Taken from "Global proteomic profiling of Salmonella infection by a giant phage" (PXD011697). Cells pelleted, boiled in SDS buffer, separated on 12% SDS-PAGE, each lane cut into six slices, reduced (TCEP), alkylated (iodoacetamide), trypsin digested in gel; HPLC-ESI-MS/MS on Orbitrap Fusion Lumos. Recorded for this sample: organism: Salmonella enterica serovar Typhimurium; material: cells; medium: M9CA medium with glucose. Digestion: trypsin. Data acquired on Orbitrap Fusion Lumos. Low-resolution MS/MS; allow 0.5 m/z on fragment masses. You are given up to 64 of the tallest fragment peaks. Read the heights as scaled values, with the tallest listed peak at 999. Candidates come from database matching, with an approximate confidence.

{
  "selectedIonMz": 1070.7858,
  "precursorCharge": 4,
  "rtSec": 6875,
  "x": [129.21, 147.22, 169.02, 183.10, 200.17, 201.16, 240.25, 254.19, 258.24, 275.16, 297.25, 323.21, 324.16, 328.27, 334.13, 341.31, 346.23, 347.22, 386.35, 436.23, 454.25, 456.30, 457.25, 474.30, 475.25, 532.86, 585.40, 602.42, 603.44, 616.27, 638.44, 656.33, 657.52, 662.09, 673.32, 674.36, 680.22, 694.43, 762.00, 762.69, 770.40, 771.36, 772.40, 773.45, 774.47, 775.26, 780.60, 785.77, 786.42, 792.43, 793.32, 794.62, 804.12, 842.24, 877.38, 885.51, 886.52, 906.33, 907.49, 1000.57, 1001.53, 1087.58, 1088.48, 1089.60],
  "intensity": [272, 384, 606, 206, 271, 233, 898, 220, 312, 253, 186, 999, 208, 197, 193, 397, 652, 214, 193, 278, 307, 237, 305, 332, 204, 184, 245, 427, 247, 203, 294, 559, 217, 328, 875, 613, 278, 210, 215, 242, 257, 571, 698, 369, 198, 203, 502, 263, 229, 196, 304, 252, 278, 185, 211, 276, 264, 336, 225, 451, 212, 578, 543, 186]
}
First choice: C(+57.02)GDAQ(+0.98)M(+15.99)LLAEEQTQLAHLNNTAVTIPAATLSDLVAQQAQK
Estimated probability: 60%
Competing matches: C(+57.02)GDAQM(+15.99)LLAEEQTQLAHLNNTAVTIPAATLSDLVAQQAQK at M+1 [5%]
Either deamidation, or the instrument picked a heavier isotope.
Peak annotations (top candidate):
  147.22 y1
  275.16 y2
  346.23 y3
  474.30 y4
  602.42 y5
  673.32 y6
  772.40 y7
  885.51 y8
  1000.57 y9
  1087.58 y10
  680.22 b6
  793.32 b7
  906.33 b8
  328.27 y3-H2O
  456.30 y4-H2O
  200.17 b2-H2O
  775.26 b7-H2O
  773.45 y7 M+1
  907.49 b8 M+1
  1001.53 y9 M+1